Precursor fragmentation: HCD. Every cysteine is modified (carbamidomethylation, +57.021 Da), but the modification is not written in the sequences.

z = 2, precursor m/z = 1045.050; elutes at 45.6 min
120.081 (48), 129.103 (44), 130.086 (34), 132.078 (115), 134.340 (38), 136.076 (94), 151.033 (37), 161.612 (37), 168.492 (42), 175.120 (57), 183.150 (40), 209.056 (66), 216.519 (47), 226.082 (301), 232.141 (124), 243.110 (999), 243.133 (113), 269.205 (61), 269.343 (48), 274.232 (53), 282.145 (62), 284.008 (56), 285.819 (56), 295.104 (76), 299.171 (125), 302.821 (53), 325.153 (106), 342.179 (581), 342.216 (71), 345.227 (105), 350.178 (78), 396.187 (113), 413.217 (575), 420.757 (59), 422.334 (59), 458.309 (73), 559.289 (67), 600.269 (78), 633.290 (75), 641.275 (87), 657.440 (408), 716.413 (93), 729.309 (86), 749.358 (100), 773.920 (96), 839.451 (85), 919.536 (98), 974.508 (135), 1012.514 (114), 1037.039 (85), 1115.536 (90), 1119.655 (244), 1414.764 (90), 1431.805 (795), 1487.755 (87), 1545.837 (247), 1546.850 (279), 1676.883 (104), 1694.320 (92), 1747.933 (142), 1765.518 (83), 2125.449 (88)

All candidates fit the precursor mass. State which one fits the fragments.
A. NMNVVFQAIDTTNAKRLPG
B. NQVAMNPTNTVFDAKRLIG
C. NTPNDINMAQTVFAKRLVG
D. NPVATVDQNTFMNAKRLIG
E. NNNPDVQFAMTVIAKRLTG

Answer: B, NQVAMNPTNTVFDAKRLIG. In terms of matched b and y ions, the counts are 0 for A, 12 for B, 0 for C, 2 for D and 0 for E.

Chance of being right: 99%
Assignments: [(243.110, "b(2)"), (1431.805, "y(13)"), (342.179, "b(3)"), (413.217, "b(4)"), (657.440, "y(6)"), (226.082, "b(2)-NH3"), (1546.850, "y(14) iso1"), (1545.837, "y(14)"), (1119.655, "y(10)"), (1747.933, "y(16)"), (299.171, "internal QVA"), (396.187, "b(4)-NH3"), (325.153, "b(3)-NH3"), (1676.883, "y(15)"), (919.536, "y(8)"), (716.413, "y(13)++"), (1414.764, "y(13)-NH3"), (641.275, "b(6)-NH3"), (458.309, "y(4)"), (120.081, "imm F")]